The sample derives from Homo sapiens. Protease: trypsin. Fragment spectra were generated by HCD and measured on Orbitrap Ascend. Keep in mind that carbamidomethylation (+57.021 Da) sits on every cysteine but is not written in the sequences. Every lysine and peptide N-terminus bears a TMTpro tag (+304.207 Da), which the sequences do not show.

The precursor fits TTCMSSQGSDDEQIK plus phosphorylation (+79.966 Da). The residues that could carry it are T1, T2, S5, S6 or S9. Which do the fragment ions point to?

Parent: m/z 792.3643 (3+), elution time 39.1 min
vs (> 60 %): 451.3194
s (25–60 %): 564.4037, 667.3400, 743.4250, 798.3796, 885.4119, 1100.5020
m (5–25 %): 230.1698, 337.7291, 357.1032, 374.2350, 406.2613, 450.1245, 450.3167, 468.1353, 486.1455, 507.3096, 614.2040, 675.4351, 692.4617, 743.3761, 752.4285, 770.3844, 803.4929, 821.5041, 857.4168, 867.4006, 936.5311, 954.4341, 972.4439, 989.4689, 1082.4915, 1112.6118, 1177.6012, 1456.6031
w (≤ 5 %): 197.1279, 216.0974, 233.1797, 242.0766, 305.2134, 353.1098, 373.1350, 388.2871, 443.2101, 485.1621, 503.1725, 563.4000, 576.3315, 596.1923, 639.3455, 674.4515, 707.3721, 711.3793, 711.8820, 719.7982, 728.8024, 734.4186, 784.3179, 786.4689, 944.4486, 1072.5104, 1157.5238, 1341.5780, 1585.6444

Localization to S9 is in line with b6 at 972.4439, b7 at 1100.5020 and b8 at 1157.5238; localization to S6 is not. There is a fit between b5 at 885.4119, b6 at 972.4439 and b7 at 1100.5020 and S9, and none between b5 at 885.4119, b6 at 972.4439 and b7 at 1100.5020 and S5. S9 fits b3 at 667.3400, b4 at 798.3796 and b5 at 885.4119; the alternative, T2, fails to. Modified at S9: TTCMSSQGS[Phospho]DDEQIK.

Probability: 0.99
Explained peaks:
- 216.0974: internal SQ
- 305.2134: cleaved tag
- 373.1350: internal DEQ
- 406.2613: b1
- 451.3194: y1
- 507.3096: b2
- 564.4037: y2
- 639.3455: a3
- 667.3400: b3
- 674.4515: y3-H2O
- 675.4351: y3-NH3
- 692.4617: y3
- 770.3844: a4
- 798.3796: b4
- 803.4929: y4-H2O
- 821.5041: y4
- 857.4168: a5
- 867.4006: b5-H2O
- 885.4119: b5
- 936.5311: y5
- 944.4486: a6
- 954.4341: b6-H2O
- 972.4439: b6
- 1072.5104: a7
- 1082.4915: b7-H2O
- 1100.5020: b7
- 1157.5238: b8
- 1177.6012: y8-H3PO4
- 1341.5780: b10-H3PO4
- 1456.6031: b11-H3PO4
- 1585.6444: b12-H3PO4